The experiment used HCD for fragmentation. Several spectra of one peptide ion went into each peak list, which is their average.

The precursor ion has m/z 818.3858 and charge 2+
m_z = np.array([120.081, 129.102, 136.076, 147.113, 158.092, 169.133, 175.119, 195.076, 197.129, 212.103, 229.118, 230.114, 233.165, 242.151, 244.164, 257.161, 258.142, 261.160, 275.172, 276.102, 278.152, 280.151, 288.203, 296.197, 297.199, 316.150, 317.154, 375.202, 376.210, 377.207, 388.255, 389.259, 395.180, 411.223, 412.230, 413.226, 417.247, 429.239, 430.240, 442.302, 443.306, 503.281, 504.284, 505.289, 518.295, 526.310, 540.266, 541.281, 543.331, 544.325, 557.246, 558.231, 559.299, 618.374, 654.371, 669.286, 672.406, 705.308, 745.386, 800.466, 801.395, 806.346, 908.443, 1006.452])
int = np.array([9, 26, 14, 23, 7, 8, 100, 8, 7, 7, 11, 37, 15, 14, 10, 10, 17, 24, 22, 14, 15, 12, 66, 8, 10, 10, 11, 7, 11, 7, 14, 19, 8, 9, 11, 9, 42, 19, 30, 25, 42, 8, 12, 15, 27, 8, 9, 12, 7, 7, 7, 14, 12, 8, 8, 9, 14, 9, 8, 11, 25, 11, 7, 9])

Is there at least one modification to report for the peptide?
Yes, the peptide is modified: trioxidation on C10.

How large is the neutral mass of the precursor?
First m/z − 1.00728, then × 2: 1634.757 Da.

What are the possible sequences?
1. TQTGELSIHC(triox)TELR	99%

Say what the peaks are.
y1-NH3 = 158.092, y1 = 175.119, b2-H2O = 212.103, b2 = 230.114, y2 = 288.203, y3 = 417.247, y4 = 518.295, y5 = 669.286, y6 = 806.346

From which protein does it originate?
Lysine--tRNA ligase, heat inducible (lysU, P0A8N5), residues 131 to 144.

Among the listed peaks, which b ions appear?
b2.

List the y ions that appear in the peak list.
y1, y2, y3, y4, y5 and y6.